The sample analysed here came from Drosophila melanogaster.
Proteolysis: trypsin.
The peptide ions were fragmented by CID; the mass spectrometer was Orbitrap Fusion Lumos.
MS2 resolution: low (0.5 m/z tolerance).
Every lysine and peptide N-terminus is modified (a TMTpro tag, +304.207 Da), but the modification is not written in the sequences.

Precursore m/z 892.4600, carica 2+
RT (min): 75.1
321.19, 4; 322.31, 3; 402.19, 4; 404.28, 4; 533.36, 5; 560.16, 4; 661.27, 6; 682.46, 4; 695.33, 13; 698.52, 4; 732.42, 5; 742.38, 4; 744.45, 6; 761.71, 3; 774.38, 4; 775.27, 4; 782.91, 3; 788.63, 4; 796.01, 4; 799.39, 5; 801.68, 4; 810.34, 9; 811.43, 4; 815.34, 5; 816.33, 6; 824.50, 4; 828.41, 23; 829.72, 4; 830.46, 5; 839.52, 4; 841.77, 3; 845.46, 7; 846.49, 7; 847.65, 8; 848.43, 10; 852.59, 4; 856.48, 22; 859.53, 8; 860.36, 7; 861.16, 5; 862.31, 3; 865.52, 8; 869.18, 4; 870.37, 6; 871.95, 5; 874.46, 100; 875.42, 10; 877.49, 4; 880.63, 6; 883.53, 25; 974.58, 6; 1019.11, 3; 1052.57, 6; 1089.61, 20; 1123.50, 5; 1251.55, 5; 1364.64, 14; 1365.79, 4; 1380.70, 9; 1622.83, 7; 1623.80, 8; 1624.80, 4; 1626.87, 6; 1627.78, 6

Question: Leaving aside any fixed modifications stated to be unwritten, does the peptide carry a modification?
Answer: No, nothing to report.

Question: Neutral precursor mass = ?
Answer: (m/z − 1.00728) × 2 = 1782.905 Da.

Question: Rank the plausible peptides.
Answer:
* VEQALEDQFTSGR	99%

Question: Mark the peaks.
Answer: 883.53 is p-H2O²⁺, 828.41 is b5-NH3, 1089.61 is b7, 1364.64 is b9, 695.33 is y6, 810.34 is y7, 1380.70 is y12, 845.46 is b5, 974.58 is b6, 661.27 is b3, 1052.57 is y9, 1251.55 is y11, 1123.50 is y10, 732.42 is b4, 533.36 is b2, 1365.79 is b9 13C, 402.19 is y4-H2O, 404.28 is b1, 811.43 is y7 13C

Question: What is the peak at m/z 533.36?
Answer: Ion b2 is the peak at m/z 533.36: the first 2 residues (VE), charge 1+.

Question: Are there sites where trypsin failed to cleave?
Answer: It has none.

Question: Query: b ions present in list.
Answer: b1, b2, b3, b4, b5, b6, b7 and b9.

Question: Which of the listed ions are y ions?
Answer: y6, y7, y9, y10, y11 and y12.